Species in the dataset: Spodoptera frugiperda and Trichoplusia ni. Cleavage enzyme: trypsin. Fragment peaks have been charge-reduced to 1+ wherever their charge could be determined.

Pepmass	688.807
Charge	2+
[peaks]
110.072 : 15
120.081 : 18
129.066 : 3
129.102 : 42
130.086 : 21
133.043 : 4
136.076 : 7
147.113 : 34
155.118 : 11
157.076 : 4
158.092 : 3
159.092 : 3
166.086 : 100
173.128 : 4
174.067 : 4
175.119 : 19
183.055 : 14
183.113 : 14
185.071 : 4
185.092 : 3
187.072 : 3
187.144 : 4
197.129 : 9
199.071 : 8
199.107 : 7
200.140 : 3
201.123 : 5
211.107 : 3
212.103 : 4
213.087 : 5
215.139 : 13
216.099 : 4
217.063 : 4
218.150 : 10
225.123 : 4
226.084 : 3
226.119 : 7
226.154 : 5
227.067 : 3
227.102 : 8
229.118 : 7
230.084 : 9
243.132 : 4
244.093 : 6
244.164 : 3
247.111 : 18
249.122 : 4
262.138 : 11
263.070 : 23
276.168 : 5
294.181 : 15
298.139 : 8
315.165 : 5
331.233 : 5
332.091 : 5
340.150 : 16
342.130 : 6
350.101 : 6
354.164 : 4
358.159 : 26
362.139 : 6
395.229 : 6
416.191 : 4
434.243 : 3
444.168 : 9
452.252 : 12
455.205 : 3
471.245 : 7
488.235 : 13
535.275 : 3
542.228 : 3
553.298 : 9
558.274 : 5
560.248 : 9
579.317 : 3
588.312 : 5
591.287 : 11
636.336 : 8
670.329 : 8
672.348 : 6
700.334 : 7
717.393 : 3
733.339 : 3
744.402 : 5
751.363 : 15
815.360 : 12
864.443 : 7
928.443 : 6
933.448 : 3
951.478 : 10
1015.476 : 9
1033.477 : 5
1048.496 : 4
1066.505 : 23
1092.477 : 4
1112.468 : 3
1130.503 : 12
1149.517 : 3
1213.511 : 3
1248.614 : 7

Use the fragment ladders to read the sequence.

The 2+ precursor ion, m/z 688.807, has neutral mass 1375.599 Da.

In the y series, reading runs from the C-terminus and begins at water plus a proton (19.018):
y1 147.113: +128.095 = K
y2 294.181: +147.068 = F
y3 395.229: +101.048 = T
y4 452.252: +57.023 = G
y5 553.298: +101.046 = T
y6 700.334: +147.036 = M(+15.99)
y7 815.360: +115.026 = D
y8 928.443: +113.083 = L/I
y9 1015.476: +87.033 = S
y10 1130.503: +115.027 = D
From the final y ion to the full peptide (MH+): 246.10 = tentatively M(+15.99) + V, order unknown

b fragments, read from the N-terminus, starting with one proton (1.007):
b2 247.111: +246.104 = tentatively M(+15.99) + V, order unknown
b3 362.139: +115.028 = D

The steps fix <gap 246.104>DSLDM[+15.9949]TGTFK, where a mass stands for residues that they leave open. Read L as L or I.

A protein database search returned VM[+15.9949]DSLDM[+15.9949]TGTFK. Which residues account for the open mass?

246.104 Da is VM[+15.9949], whose residues add up to 246.104.
Peptide mass: 1375.600 Da (calculated).

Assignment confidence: very strong, 99%
Peaks accounted for: imm. F at 120.081 | y1-H2O at 129.102 | y1-NH3 at 130.086 | y1 at 147.113 | b2-CH4SO at 183.113 | b2 at 247.111 | y2-H2O at 276.168 | y2 at 294.181 | b3-CH4SO at 298.139 | int(M[+15.9949]DS-H2O) at 332.091 | int(M[+15.9949]DS) at 350.101 | b3 at 362.139 | y3 at 395.229 | y4-H2O at 434.243 | y4 at 452.252 | y5 at 553.298 | y6-CH4SO at 636.336 | y6 at 700.334 | y7-CH4SO at 751.363 | y7 at 815.360 | y8-CH4SO at 864.443 | y8 at 928.443 | y9-CH4SO at 951.478 | y9 at 1015.476 | y10-CH4SO at 1066.505 | y10 at 1130.503